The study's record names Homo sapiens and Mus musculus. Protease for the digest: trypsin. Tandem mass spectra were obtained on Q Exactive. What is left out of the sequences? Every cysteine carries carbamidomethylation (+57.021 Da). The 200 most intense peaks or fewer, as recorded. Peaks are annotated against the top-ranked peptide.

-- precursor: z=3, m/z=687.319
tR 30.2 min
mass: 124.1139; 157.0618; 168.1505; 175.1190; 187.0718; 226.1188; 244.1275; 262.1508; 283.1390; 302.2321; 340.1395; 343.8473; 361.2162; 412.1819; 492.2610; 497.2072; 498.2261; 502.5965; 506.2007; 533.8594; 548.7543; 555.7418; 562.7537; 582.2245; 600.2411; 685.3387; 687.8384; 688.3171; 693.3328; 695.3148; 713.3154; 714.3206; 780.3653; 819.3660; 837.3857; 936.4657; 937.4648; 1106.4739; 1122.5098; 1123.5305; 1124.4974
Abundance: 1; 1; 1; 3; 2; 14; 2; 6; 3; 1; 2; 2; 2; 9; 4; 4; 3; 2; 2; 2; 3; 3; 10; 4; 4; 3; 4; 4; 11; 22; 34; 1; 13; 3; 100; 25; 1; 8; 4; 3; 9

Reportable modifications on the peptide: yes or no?
No, there is none to report.

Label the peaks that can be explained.
175.1190 y1, 187.0718 internal GE, 226.1188 internal PQ, 244.1275 internal VGS, 262.1508 y2, 283.1390 internal PQG, 361.2162 y3, 412.1819 internal PQGE, 492.2610 y4, 498.2261 b11^2, 562.7537 b12^2, 582.2245 b7-H2O, 600.2411 b7, 693.3328 y6, 695.3148 b8-H2O, 713.3154 b8, 714.3206 b8 isotope, 780.3653 y7, 819.3660 y8-H2O, 837.3857 y8, 936.4657 y9, 937.4648 y9 isotope, 1106.4739 b12-H2O, 1122.5098 y11, 1124.4974 b12

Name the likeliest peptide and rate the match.
GSSSHGSIPQGEVGSSNMVSR
Estimated confidence: confident, 99%

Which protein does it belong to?
Guanine nucleotide exchange factor subunit RIC1 (RIC1, Q4ADV7, Homo sapiens), residues 1379 to 1399.

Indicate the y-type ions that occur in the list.
y1, y2, y3, y4, y6, y7, y8, y9 and y11.

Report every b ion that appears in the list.
b7, b8, b11 and b12.

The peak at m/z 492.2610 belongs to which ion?
The ion at m/z 492.2610 is y4, corresponding to the last 4 residues (MVSR), charge 1+.